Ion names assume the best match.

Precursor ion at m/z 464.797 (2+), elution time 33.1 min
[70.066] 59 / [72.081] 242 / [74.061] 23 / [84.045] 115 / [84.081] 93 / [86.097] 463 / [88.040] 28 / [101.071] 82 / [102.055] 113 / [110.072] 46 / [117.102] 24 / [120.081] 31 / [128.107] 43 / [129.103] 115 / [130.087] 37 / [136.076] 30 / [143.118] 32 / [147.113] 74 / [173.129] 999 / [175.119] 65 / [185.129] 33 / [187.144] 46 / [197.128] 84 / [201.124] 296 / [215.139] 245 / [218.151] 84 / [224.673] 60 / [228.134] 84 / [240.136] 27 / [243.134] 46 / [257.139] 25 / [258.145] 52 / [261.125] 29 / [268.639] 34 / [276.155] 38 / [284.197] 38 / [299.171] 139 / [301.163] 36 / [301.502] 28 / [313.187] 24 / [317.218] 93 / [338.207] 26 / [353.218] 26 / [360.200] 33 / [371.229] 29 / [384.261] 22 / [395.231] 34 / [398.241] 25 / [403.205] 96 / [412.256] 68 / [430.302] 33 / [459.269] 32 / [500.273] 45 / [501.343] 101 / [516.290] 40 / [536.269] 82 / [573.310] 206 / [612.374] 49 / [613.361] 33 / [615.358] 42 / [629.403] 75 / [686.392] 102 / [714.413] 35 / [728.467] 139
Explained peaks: 147.113: y1+, 218.151: y2+, 317.218: y3+, 430.302: y4+, 501.343: y5+, 629.403: y6+, 728.467: y7+, 201.124: b2+, 612.374: b6+, 129.103: y1-H2O+, 130.087: y1-NH3+, 74.061: a1+, 173.129: a2+, 185.129: int. AI, 228.134: int. VQ, 284.197: int. AIV, 299.171: int. VQA, 313.187: int. QAI, 398.241: int. VVQA, 412.256: int. VQAI, 72.081: imm V, 84.045: imm Q-NH3, 84.081: imm K-NH3, 86.097: imm L/I, 101.071: imm Q
Peptide: TVVQAIVAK, firm, 99%
Molecular formula: C42H77N11O12
Matched intensity: 63%
Cleavages seen: 7 of 8
Protein: Membrane protein insertase YidC (yidC, A0ABY6I8F9)
Protein's organism: Streptomyces peucetius
Neutral mass: 927.579 Da

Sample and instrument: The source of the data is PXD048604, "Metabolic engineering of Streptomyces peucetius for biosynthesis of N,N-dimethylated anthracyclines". The sample was taken from Streptomyces peucetius subsp. caesius. The peptides come from proteins digested with trypsin. Spectra were acquired by HCD fragmentation; the instrument was Q Exactive HF.